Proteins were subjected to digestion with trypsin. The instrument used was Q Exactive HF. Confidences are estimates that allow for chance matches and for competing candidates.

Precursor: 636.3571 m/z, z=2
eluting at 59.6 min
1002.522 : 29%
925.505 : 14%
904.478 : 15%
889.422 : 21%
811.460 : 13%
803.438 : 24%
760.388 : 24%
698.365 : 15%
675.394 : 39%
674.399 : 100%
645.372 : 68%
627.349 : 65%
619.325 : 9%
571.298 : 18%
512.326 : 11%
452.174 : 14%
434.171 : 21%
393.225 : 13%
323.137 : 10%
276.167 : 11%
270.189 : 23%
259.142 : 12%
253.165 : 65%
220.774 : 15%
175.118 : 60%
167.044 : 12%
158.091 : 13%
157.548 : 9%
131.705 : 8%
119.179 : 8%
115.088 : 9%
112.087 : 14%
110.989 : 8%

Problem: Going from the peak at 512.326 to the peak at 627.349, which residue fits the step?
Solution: The gap equals 115.023 and corresponds to aspartate (D), which has a residue mass of 115.027.

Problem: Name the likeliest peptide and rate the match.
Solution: LRIEDALNATR
Conf.: almost certain, 99%

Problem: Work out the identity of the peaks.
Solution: 175.118 y1, 276.167 y2, 645.372 y6, 760.388 y7, 889.422 y8, 1002.522 y9, 270.189 b2, 512.326 b4, 627.349 b5, 811.460 b7, 925.505 b8, 158.091 y1-NH3, 259.142 y2-NH3, 571.298 y10-NH3++, 253.165 b2-NH3, 112.087 imm. R-NH3

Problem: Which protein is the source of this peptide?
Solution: Chaperonin GroEL (groEL, Q04IQ3, Streptococcus pneumoniae), residues 392 to 402.

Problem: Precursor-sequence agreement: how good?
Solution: The m/z calculates to 636.3570, so the error is +0.2 ppm.